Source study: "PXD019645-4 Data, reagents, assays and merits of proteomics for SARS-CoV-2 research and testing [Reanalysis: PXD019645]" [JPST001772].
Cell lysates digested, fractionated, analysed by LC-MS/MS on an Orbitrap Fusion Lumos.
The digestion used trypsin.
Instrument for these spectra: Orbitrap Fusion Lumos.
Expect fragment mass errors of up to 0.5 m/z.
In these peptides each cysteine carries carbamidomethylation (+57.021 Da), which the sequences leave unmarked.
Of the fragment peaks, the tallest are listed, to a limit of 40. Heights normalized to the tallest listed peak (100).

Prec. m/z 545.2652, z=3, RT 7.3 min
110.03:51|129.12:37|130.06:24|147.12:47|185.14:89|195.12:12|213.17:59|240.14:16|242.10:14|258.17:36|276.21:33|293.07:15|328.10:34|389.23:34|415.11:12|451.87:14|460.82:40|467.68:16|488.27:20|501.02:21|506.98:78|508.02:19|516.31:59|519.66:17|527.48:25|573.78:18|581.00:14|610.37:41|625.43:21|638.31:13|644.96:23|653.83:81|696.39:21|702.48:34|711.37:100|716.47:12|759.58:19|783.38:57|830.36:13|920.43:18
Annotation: 147.12 (y1 +K), 258.17 (b2 +KE), 516.31 (b4 +EE), 638.31 (b11^2), 129.12 (y1-18), 242.10 (y2-18), 240.14 (b2-18), 488.27 (a4)
Likeliest peptide: KEEEEEEEAATVIK
How sure: 0.90
Close rivals: none in contention
Monoisotopic mass: 1632.7730 Da; Precursor error: +0.5 ppm; Share of listed intensity explained: 18%; Cleavages seen: 4 of 13; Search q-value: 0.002; Residues whose order the peaks leave open: K1-E2, E5-T11, V12-I13